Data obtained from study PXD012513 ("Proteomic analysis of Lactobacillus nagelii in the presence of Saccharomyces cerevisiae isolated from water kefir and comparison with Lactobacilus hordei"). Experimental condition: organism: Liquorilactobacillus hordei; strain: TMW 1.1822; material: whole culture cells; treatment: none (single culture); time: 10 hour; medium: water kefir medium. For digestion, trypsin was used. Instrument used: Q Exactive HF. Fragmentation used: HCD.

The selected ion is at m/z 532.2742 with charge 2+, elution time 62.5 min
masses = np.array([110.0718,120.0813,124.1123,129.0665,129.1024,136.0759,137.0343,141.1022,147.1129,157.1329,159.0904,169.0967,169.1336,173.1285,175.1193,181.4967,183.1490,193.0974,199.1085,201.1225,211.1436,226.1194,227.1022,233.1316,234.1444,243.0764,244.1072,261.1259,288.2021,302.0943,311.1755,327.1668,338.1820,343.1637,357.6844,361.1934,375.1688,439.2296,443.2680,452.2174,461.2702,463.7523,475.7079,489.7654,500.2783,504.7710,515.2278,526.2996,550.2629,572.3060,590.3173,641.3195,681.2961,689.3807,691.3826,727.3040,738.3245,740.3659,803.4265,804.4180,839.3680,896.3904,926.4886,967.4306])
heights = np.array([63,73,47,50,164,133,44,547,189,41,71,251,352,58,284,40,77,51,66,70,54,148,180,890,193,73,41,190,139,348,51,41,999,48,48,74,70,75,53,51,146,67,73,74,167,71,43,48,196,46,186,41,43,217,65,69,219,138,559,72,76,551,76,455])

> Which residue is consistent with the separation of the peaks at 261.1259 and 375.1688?
The gap equals 114.0429 and corresponds to asparagine (N), which has a residue mass of 114.0429.

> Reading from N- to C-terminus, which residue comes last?
Lysine [K].

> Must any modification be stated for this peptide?
Yes, report oxidation on M1.

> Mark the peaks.
y1 +K = 147.1129, y2 +S = 234.1444, y4 +NL = 461.2702, y5 +E = 590.3173, y6 +V = 689.3807, y7 +N = 803.4265, b2 +M[Oxidation]I = 261.1259, b3 +N = 375.1688, y1-H2O = 129.1024, y5-H2O = 572.3060, a2 = 233.1316, p-CH4SO 2+ = 500.2783

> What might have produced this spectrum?
M[Oxidation]INVENLSK [0.99]

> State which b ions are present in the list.
b2 and b3.

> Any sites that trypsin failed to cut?
No site was missed.

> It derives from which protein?
Glutamine ABC transporter ATP-binding protein (glnQ, A0A3S6QZ38, Liquorilactobacillus nagelii), residues 1 to 9.

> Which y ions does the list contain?
y1, y2, y4, y5, y6 and y7.